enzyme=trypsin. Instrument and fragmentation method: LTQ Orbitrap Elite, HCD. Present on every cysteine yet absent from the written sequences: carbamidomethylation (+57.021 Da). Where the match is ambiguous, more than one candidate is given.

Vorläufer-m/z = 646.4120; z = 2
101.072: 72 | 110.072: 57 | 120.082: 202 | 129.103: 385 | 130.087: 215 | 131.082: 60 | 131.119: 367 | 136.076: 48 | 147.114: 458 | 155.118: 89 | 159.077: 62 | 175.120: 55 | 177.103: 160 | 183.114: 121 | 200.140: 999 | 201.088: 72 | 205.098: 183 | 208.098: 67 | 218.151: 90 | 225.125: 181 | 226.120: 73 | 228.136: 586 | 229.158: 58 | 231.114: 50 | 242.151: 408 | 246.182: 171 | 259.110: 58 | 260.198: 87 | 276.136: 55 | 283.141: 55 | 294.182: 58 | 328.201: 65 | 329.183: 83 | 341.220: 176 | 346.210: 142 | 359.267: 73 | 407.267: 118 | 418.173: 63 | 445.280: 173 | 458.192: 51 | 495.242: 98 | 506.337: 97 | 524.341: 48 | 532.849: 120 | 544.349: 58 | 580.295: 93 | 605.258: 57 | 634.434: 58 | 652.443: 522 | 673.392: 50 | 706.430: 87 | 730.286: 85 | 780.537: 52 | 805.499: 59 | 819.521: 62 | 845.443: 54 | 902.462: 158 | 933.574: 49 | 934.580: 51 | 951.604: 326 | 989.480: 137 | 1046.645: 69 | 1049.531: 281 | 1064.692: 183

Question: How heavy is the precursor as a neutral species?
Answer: The m/z less the proton mass (1.00728), all multiplied by 2, is 1290.809 Da.

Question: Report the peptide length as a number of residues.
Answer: The peptide has 12 residues.

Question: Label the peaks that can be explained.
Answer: 129.103 is y1-H2O, 130.087 is y1-NH3, 147.114 is y1, 200.140 is a2, 228.136 is b2, 229.158 is y2-NH3, 246.182 is y2, 294.182 is internal PPV, 341.220 is b3, 359.267 is y3, 407.267 is internal PPVL, 506.337 is internal PPVLV, 532.849 is y10++, 652.443 is y6, 780.537 is y7, 934.580 is y9-NH3, 951.604 is y9, 1046.645 is b10, 1064.692 is y10

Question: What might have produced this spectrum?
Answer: NLLGNKPPVLVK [near certain]
Apparently also in the isolation window: IQFGGDEVVQAK, 2+, precursor 645.84. Ions: 218.151 is y2, 242.151 is b2, 346.210 is y3, 445.280 is y4, 544.349 is y5, 673.392 is y6, 845.443 is y8, 902.462 is y9, 1049.531 is y10